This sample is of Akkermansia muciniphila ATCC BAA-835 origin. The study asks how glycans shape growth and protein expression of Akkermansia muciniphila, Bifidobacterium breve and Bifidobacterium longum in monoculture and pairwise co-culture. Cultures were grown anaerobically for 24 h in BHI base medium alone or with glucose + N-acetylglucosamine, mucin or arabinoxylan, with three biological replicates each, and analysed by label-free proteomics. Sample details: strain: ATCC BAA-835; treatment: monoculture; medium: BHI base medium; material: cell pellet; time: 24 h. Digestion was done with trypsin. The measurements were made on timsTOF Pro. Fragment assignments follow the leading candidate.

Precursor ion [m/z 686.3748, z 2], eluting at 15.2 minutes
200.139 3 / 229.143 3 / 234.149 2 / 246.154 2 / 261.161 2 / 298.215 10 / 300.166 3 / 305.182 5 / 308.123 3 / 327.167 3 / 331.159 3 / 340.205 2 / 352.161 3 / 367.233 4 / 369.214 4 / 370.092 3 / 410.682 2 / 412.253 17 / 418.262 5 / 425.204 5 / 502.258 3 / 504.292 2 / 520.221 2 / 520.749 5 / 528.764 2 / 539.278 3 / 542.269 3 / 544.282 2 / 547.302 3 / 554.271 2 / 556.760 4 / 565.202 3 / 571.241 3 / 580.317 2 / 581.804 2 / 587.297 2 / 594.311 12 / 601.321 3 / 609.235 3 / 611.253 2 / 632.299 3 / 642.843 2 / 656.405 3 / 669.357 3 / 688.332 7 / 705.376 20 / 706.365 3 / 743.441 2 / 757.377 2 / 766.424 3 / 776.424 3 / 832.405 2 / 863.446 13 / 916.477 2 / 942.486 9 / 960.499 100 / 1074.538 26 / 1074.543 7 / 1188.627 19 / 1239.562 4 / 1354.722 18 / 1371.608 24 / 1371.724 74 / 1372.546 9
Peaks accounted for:
305.182,y3 +TGK
418.262,y4 +L
547.302,y5 +E
705.376,y7 +GT
776.424,y8 +A
863.446,y9 +S
960.499,y10 +P
1074.543,y11 +N
594.311,y12(2+) +L
298.215,b3 +AIL
412.253,b4 +N
942.486,y10-H2O
528.764,y11-H2O(2+)
Proposed peptides:
* AILNPSAGTELTGK - 0.99
Modifications: none; Formula: C59H102N16O21; Bonds covered: 9 of 13; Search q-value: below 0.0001; Protein: Glutamine-dependent NAD(+) synthetase (nadE, B2UPI0); Residues: 191-204; Precursor neutral mass: 1370.735 Da